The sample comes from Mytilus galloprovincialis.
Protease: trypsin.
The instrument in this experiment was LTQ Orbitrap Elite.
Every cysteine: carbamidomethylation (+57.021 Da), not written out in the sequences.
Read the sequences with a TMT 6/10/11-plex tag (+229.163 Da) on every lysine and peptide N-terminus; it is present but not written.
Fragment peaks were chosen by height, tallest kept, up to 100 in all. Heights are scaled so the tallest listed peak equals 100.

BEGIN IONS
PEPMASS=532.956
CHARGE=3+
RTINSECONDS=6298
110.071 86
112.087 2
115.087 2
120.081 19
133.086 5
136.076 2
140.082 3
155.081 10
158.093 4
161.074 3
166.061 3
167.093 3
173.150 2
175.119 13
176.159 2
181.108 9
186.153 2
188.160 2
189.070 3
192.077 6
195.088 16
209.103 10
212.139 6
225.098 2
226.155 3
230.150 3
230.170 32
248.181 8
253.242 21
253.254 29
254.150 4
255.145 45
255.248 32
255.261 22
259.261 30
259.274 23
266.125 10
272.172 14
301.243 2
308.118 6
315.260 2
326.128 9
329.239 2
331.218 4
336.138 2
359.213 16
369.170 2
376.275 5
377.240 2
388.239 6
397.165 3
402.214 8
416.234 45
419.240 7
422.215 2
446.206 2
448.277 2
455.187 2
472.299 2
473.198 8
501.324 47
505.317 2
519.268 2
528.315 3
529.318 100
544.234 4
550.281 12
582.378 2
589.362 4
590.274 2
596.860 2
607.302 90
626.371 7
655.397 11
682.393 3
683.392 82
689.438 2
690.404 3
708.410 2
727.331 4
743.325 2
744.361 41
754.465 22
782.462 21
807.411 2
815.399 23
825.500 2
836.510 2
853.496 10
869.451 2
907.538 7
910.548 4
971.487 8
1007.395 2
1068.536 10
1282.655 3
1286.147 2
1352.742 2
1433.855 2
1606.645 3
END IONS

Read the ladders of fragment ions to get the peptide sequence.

Taking the precursor at m/z 532.956 with its charge of 3+, we get a neutral mass of 1595.846 Da.

y ions: C-terminus first, starting mass water plus a proton (19.018):
y1 175.119: +156.101 = R
y2 272.172: +97.053 = P
y3 419.240: +147.068 = F
y4 550.281: +131.041 = M
y5 607.302: +57.021 = G
y6 744.361: +137.059 = H
y7 815.399: +71.038 = A
y(n) 971.487: +156.088 = a gap that could be R, or G + V
y(n) 1068.536: +97.049 = P
Beyond the last y ion, up to the whole peptide (MH+): 528.32 = a gap that could be L/I + W, after taking off the terminal +229.16

Here is the b series, read from the N-terminus and starting from a proton (1.007):
b1 359.213: +358.206 = E with the terminal +229.16
b2 416.234: +57.021 = G
b3 529.318: +113.084 = L/I
b4 626.371: +97.053 = P
b5 683.392: +57.021 = G
b6 782.462: +99.070 = V
b7 853.496: +71.034 = A

The matched peptide reads EGLPGVAHGMFPR and has a calculated mass of 1595.845 Da. The steps do not tell L from I, so the letters chosen there are not shown by the ladders.

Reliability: 99%
Peak identities:
  110.071 imm(H)
  112.087 imm(R-NH3)
  120.081 imm(F)
  155.081 int(PG)
  158.093 y1-NH3
  161.074 int(GM-CO)
  167.093 int(HG-CO)
  175.119 y1
  181.108 int(AH-CO)
  189.070 int(GM)
  195.088 int(HG)
  209.103 int(AH)
  230.170 tag ion
  254.150 int(PGV)
  255.145 y2-NH3
  266.125 int(AHG)
  272.172 y2
  326.128 int(HGM)
  331.218 a1
  336.138 int(GMF)
  359.213 b1
  388.239 a2
  397.165 int(AHGM)
  402.214 y3-NH3
  416.234 b2
  419.240 y3
  473.198 int(HGMF)
  501.324 a3
  519.268 int(PGVAHG)
  529.318 b3
  550.281 y4
  590.274 y5-NH3
  607.302 y5
  626.371 b4
  655.397 a5
  683.392 b5
  727.331 y6-NH3
  744.361 y6
  754.465 a6
  782.462 b6
  815.399 y7
  825.500 a7
  853.496 b7
  971.487 y9
  1068.536 y10